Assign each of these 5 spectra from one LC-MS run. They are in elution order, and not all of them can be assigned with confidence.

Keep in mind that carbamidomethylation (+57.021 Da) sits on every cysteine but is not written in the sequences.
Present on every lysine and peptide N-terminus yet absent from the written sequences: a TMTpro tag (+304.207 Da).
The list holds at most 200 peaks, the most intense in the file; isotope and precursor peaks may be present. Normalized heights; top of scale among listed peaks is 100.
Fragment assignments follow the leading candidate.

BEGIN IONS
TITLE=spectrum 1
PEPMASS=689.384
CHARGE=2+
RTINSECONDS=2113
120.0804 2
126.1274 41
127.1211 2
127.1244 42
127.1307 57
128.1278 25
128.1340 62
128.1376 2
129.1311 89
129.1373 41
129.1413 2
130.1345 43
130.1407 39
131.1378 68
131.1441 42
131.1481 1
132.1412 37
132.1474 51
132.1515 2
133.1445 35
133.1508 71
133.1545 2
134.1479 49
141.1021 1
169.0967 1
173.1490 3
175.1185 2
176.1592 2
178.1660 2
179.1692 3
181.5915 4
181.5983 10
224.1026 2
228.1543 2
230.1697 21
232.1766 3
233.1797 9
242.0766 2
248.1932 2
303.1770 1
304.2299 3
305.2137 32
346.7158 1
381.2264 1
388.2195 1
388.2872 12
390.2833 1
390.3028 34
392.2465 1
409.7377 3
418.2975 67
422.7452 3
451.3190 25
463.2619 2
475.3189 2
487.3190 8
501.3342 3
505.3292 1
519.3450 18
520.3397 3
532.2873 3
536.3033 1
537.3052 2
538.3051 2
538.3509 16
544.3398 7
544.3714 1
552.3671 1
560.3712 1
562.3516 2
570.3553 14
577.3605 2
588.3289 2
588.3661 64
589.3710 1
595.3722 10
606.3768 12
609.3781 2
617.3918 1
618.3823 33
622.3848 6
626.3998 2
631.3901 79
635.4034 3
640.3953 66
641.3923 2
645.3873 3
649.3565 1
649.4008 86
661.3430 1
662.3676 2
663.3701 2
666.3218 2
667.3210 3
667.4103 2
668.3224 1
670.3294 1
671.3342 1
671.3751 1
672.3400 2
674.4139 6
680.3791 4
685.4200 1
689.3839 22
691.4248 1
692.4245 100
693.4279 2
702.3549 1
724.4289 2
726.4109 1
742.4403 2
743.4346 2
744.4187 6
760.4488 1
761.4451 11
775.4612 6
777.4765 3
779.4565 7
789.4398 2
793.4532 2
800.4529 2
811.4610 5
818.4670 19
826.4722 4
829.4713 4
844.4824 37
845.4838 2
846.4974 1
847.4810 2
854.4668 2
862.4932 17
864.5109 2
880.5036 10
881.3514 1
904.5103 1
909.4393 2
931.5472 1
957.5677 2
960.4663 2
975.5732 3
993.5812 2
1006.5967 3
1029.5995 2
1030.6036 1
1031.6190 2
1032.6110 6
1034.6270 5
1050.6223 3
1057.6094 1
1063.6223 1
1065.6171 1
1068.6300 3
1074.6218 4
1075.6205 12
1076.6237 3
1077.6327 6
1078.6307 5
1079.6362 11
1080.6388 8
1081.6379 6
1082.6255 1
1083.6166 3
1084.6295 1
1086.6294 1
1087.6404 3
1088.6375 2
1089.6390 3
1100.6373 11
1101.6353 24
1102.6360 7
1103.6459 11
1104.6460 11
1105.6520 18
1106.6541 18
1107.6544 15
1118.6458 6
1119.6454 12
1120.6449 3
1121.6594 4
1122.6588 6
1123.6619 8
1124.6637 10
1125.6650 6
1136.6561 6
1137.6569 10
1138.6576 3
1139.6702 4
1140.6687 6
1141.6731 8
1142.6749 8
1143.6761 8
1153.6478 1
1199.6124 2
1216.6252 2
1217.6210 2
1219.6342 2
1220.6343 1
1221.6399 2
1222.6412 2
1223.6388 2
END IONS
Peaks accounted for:
y1 451.3190
y2 538.3509
y3 595.3722
y4 692.4245
y4^2 346.7158
y6 960.4663
b1 418.2975
b2 519.3450
y2-H2O 520.3397
y3-H2O 577.3605
y4-H2O 674.4139
y5-H3PO4 761.4451
y5-H3PO4^2 381.2264
y6-H3PO4 862.4932
b2-H2O 501.3342
b3-H3PO4 588.3661
b4-H3PO4 685.4200
b5-H3PO4 742.4403
b6-H3PO4 829.4713
b6-H2O 909.4393
a1 390.3028
precursor-H3PO4^2 640.3953
precursor-H2O^2 680.3791
precursor^2 689.3839
tag ion 305.2137
reporter ion 126.1274
reporter ion 127.1211
reporter ion 127.1244
reporter ion 127.1307
reporter ion 128.1278
reporter ion 128.1340
reporter ion 128.1376
reporter ion 129.1311
reporter ion 129.1373
reporter ion 129.1413
reporter ion 130.1345
reporter ion 130.1407
reporter ion 131.1378
reporter ion 131.1441
reporter ion 131.1481
reporter ion 132.1412
reporter ion 132.1474
reporter ion 132.1515
reporter ion 133.1445
reporter ion 133.1508
reporter ion 133.1545
reporter ion 134.1479
b3-H3PO4+i 589.3710
y4+i 693.4279
Interpretation: ITS(ph)PGSK (0.99)
Theoretical neutral mass: 1376.7562 Da

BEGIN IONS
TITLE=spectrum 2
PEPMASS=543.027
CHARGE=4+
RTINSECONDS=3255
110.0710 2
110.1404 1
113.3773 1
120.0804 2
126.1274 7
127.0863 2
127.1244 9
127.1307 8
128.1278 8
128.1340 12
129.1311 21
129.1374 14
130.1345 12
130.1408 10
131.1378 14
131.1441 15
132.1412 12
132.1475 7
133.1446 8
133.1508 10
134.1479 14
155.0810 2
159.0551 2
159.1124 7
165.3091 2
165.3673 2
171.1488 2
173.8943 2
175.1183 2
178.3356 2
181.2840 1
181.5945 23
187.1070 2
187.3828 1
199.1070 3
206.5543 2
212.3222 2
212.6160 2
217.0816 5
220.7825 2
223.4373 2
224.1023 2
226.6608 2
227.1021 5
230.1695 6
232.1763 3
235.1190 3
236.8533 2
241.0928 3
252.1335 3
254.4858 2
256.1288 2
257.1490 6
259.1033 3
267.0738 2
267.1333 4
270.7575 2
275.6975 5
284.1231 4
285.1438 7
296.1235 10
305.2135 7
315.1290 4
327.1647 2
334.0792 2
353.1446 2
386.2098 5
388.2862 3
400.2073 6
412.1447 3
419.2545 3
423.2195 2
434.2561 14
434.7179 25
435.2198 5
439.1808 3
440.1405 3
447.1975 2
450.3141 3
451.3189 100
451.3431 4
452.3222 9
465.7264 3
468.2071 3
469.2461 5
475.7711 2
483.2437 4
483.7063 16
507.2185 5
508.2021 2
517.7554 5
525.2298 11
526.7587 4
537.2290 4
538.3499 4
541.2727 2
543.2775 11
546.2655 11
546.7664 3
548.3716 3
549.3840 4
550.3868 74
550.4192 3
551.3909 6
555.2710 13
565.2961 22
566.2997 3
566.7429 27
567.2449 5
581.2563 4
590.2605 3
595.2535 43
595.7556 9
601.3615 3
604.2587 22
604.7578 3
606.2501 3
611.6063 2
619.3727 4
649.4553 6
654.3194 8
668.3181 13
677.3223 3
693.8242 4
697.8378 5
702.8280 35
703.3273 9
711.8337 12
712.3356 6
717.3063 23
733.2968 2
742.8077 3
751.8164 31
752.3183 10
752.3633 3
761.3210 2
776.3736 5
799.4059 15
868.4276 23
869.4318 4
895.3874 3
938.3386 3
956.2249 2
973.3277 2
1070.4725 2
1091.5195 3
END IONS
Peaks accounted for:
y1 451.3189
y2 550.3868
y2^2 275.6975
y3 649.4553
y13^2 868.4276
b1 434.2561
b2 565.2961
b4 799.4059
b4^2 400.2073
b5^2 483.7063
b8^2 604.2587
b10^2 717.3063
b5-H3PO4^2 434.7179
b6-H3PO4^2 483.2437
b7-H3PO4^2 526.7587
b7-H2O^2 566.7429
b8-H3PO4^2 555.2710
b8-H2O^2 595.2535
b10-H3PO4^2 668.3181
b11-H3PO4^2 711.8337
b11-H2O^2 751.8164
int(GP-CO) 127.0863
int(GP) 155.0810
int(SV-CO) 159.1124
int(SV) 187.1070
int(PE-CO) 199.1070
int(ES) 217.0816
int(PE) 227.1021
int(PH) 235.1190
int(GPE) 284.1231
int(PSGPE) 468.2071
immonium H 110.0710
tag ion 305.2135
reporter ion 126.1274
reporter ion 127.1244
reporter ion 127.1307
reporter ion 128.1278
reporter ion 128.1340
reporter ion 129.1311
reporter ion 129.1374
reporter ion 130.1345
reporter ion 130.1408
reporter ion 131.1378
reporter ion 131.1441
reporter ion 132.1412
reporter ion 132.1475
reporter ion 133.1446
reporter ion 133.1508
reporter ion 134.1479
b5-H3PO4^2+i 435.2198
y1+i 452.3222
y2+i 551.3909
b2+i 566.2997
b7-H2O^2+i 567.2449
b8-H2O^2+i 595.7556
b8^2+i 604.7578
b11-H3PO4^2+i 712.3356
b11-H2O^2+i 752.3183
Interpretation: EMPHS(ph)PSGPESVVK (0.99)
Theoretical neutral mass: 2168.0834 Da

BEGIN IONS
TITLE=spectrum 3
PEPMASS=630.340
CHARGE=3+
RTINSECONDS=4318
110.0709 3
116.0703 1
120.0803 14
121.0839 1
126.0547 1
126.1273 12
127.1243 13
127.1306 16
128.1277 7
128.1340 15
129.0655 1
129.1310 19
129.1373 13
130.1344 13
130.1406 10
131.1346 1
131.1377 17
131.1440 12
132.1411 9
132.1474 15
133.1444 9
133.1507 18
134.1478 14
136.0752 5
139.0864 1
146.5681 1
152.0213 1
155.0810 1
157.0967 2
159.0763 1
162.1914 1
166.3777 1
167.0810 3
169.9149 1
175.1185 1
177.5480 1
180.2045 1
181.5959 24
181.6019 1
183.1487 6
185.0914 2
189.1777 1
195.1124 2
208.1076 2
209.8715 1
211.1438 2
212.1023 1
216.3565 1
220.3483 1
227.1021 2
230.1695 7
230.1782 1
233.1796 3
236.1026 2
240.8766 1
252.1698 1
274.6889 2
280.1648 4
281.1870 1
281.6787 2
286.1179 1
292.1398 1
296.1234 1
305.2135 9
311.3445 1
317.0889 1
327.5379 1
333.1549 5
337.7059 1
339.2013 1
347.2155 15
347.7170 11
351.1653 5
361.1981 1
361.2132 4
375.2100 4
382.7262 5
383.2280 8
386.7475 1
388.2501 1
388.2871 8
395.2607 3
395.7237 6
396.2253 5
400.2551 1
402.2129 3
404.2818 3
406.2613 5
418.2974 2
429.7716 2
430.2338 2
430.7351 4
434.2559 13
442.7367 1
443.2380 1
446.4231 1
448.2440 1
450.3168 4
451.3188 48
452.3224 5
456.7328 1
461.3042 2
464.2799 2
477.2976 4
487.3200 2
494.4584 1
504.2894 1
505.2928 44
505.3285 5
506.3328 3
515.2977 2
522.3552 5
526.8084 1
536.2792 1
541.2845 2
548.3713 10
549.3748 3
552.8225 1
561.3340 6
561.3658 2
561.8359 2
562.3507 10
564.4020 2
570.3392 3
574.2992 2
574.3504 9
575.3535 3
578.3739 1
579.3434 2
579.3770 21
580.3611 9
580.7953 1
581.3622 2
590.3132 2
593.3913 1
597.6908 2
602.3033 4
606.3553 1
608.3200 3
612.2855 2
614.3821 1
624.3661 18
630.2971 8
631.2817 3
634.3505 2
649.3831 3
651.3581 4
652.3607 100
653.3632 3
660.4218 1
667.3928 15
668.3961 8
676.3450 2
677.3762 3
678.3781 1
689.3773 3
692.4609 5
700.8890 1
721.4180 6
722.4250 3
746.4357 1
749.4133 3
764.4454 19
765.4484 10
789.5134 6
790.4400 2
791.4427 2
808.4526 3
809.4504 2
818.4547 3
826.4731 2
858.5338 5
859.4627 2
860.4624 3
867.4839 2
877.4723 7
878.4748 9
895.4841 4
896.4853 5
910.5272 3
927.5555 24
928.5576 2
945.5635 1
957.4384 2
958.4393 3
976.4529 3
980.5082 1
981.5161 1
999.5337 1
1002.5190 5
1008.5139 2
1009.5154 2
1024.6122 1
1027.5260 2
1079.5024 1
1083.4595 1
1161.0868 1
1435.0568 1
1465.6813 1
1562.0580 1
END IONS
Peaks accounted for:
y1 451.3188
y2 579.3770
y3 692.4609
y4 789.5134
y4^2 395.2607
b1 434.2559
b2 505.2928
b3 652.3607
b4 749.4133
y2-H2O 561.3658
y2-NH3 562.3507
y2-NH3^2 281.6787
y4-NH3^2 386.7475
y5-H3PO4 858.5338
y5-H3PO4^2 429.7716
y6-H3PO4 945.5635
y8-H3PO4^2 570.3392
b3-H2O 634.3505
b7-H3PO4 1002.5190
a1 406.2613
a2 477.2976
a3 624.3661
a4 721.4180
int(PS-CO) 157.0967
int(PS-H2O) 167.0810
int(PL-CO) 183.1487
int(PS) 185.0914
int(PP) 195.1124
int(PL) 211.1438
int(PLQ) 339.2013
immonium F 120.0803
tag ion 305.2135
reporter ion 126.1273
reporter ion 127.1243
reporter ion 127.1306
reporter ion 128.1277
reporter ion 128.1340
reporter ion 129.1310
reporter ion 129.1373
reporter ion 130.1344
reporter ion 130.1406
reporter ion 131.1346
reporter ion 131.1377
reporter ion 131.1440
reporter ion 132.1411
reporter ion 132.1474
reporter ion 133.1444
reporter ion 133.1507
reporter ion 134.1478
immonium F+i 121.0839
y1+i 452.3224
b3+i 653.3632
a4+i 722.4250
Interpretation: EAFPPSS(ph)PLQK (0.95)
Theoretical neutral mass: 1887.9993 Da

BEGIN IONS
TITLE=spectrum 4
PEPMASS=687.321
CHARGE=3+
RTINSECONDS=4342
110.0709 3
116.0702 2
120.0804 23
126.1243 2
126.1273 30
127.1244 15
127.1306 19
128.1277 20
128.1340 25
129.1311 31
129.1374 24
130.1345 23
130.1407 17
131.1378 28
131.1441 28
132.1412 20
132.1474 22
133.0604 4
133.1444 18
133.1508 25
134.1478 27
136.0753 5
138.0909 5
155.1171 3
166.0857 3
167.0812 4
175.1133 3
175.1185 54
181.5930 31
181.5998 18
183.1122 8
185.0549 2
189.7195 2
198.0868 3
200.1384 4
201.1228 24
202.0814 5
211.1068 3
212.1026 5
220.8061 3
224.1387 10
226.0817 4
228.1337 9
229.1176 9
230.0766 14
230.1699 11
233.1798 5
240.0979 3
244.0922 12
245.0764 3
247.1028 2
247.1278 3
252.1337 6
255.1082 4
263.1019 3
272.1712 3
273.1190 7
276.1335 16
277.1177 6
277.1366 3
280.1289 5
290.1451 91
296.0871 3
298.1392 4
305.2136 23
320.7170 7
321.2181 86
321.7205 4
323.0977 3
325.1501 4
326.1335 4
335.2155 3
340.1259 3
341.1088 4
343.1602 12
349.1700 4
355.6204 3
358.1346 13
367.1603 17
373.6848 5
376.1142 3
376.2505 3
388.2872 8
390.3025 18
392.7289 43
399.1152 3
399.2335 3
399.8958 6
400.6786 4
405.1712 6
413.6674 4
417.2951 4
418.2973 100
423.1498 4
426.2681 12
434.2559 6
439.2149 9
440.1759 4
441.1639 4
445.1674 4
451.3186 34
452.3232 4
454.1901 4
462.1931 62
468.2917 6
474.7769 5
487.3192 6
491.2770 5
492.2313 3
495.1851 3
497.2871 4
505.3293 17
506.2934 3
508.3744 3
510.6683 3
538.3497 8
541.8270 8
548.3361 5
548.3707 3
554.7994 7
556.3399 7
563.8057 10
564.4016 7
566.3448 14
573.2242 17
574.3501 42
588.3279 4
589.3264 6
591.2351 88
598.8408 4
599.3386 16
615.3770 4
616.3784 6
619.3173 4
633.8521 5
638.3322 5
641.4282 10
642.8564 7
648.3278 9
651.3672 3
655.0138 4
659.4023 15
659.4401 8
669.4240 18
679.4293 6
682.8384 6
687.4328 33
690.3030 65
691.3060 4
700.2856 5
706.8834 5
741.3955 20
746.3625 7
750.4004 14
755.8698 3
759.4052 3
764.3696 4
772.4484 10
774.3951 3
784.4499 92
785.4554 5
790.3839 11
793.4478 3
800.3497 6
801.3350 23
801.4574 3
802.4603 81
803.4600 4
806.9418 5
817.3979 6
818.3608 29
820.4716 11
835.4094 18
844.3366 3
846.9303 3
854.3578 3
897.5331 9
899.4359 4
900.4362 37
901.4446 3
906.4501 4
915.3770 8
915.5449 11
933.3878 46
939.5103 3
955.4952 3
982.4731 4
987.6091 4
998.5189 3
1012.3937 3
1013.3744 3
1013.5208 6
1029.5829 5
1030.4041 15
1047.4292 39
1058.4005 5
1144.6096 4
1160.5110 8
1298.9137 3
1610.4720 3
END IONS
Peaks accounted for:
y1 175.1185
y2 290.1451
y3 405.1712
y4 462.1931
y5 591.2351
y6 690.3030
y7 818.3608
y8 933.3878
y9 1047.4292
y10 1160.5110
b1 418.2973
b2 505.3293
b5 900.4362
b6 1013.5208
y2-NH3 273.1190
y4-NH3 445.1674
y5-H2O 573.2242
y7-H2O 800.3497
y7-NH3 801.3350
y7-H2O^2 400.6786
y8-H2O 915.3770
y9-NH3 1030.4041
b2-H2O 487.3192
b3-H3PO4 574.3501
b5-H3PO4 802.4603
b6-H3PO4 915.5449
b7-H3PO4 1029.5829
b8-H3PO4 1144.6096
a1 390.3025
int(LN-CO) 200.1384
int(ID-CO) 201.1228
int(ND-CO) 202.0814
int(LN) 228.1337
int(ID) 229.1176
int(ND) 230.0766
int(DQ) 244.0922
int(DLN) 343.1602
int(NDQ) 358.1346
tag ion 305.2136
reporter ion 126.1243
reporter ion 126.1273
reporter ion 127.1244
reporter ion 127.1306
reporter ion 128.1277
reporter ion 128.1340
reporter ion 129.1311
reporter ion 129.1374
reporter ion 130.1345
reporter ion 130.1407
reporter ion 131.1378
reporter ion 131.1441
reporter ion 132.1412
reporter ion 132.1474
reporter ion 133.1444
reporter ion 133.1508
reporter ion 134.1478
y6+i 691.3060
b5-H3PO4+i 803.4600
b5+i 901.4446
Interpretation: LSS(ph)IDLNDQVEGDDR (0.98)
Theoretical neutral mass: 2058.9431 Da

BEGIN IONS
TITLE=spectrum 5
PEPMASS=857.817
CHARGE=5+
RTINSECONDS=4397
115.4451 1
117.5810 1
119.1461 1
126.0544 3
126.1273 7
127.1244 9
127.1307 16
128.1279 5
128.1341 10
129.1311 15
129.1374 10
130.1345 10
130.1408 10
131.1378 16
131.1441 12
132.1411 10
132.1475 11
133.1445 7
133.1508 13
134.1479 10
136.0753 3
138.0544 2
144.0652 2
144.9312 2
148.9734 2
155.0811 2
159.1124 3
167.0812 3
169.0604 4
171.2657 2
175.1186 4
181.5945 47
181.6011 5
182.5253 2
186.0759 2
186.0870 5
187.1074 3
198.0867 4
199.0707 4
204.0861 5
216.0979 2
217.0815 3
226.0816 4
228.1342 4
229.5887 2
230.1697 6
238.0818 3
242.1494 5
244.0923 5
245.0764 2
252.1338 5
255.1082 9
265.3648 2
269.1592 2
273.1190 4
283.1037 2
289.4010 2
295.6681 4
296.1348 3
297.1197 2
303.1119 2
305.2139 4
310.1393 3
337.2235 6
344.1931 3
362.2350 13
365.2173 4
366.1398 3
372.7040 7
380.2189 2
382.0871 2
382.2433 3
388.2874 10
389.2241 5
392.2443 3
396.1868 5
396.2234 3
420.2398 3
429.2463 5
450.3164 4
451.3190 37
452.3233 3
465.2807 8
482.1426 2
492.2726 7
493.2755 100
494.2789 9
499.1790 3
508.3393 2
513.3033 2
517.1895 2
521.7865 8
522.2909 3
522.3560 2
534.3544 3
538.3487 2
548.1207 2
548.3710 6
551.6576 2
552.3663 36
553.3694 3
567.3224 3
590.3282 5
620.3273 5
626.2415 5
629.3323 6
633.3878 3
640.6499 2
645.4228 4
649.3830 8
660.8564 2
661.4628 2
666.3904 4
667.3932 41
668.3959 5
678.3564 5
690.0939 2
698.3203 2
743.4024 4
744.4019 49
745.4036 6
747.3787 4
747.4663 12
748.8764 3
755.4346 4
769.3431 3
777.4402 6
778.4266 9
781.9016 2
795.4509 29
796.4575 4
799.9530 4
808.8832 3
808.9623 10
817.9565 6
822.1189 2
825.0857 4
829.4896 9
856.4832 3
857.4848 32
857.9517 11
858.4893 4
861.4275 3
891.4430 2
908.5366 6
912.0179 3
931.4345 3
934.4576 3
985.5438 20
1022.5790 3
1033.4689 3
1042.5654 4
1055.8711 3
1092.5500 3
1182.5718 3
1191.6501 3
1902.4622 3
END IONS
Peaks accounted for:
y1 451.3190
y2 552.3663
y3 667.3932
y4 795.4509
y5 908.5366
y6 1022.5790
b1 362.2350
b2 493.2755
b3 590.3282
b5 744.4019
b7 985.5438
b8 1042.5654
y2-H2O 534.3544
y3-H2O 649.3830
y4-H2O 777.4402
y4-NH3 778.4266
y4-H2O^2 389.2241
y14-H3PO4^2 1092.5500
a2 465.2807
int(PG) 155.0811
int(SV-CO) 159.1124
int(QG) 186.0870
int(SV) 187.1074
int(QS-H2O) 198.0867
int(SE-H2O) 199.0707
int(QS) 216.0979
int(SE) 217.0815
int(EN-H2O) 226.0816
int(NL) 228.1342
int(LQ) 242.1494
int(EN) 244.0923
int(DE) 245.0764
int(PPG) 252.1338
int(GQS-H2O) 255.1082
int(GQS) 273.1190
int(PPGL) 365.2173
int(PGLQ) 396.2234
tag ion 305.2139
reporter ion 126.1273
reporter ion 127.1244
reporter ion 127.1307
reporter ion 128.1279
reporter ion 128.1341
reporter ion 129.1311
reporter ion 129.1374
reporter ion 130.1345
reporter ion 130.1408
reporter ion 131.1378
reporter ion 131.1441
reporter ion 132.1411
reporter ion 132.1475
reporter ion 133.1445
reporter ion 133.1508
reporter ion 134.1479
y1+i 452.3233
b2+i 494.2789
y2+i 553.3694
y3+i 668.3959
b5+i 745.4036
y4+i 796.4575
Interpretation: GMPPGLQGQSVSSGSSEIKS(ph)DDEGDENLQDTK (0.45); alternatively GMPPGLQGQS(ph)VSSGSSEIKSDDEGDENLQDTK (0.10); alternatively GMPPGLQGQSVS(ph)SGSSEIKSDDEGDENLQDTK (0.10); alternatively GMPPGLQGQSVSSGS(ph)SEIKSDDEGDENLQDTK (0.10); alternatively something unlisted (0.25)

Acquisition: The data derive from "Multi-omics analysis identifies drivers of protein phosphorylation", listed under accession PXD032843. This one is from Mus musculus. The study asks which genetic factors drive protein phosphorylation across genetically diverse mice. Heart, kidney and liver from one male and one female mouse of each of 58 Collaborative Cross strains were profiled for proteins, phosphopeptides and transcripts. Phosphorylation QTL were mapped and mediation analysis identified kinases and other regulators. Each run is a TMT multiplex of many mice. Urea lysis, reduction/alkylation, Lys-C/trypsin digestion, TMT16plex (heart, kidney) or TMT11plex (liver) labelling with pooled reference channel, Fe-NTA phosphopeptide enrichment; nanoLC on Orbitrap Eclipse/Lumos, SPS-MS3, FAIMS. Conditions of this sample: strain: Collaborative Cross strains (mixed in multiplex); material: heart; treatment: fasted 6 hours; extract: Fe-NTA phosphopeptide enrichment; multiplexed samples: male and female mice of 58 Collaborative Cross strains plus pooled reference. Proteins were subjected to digestion with trypsin. Fragment ions were generated by HCD.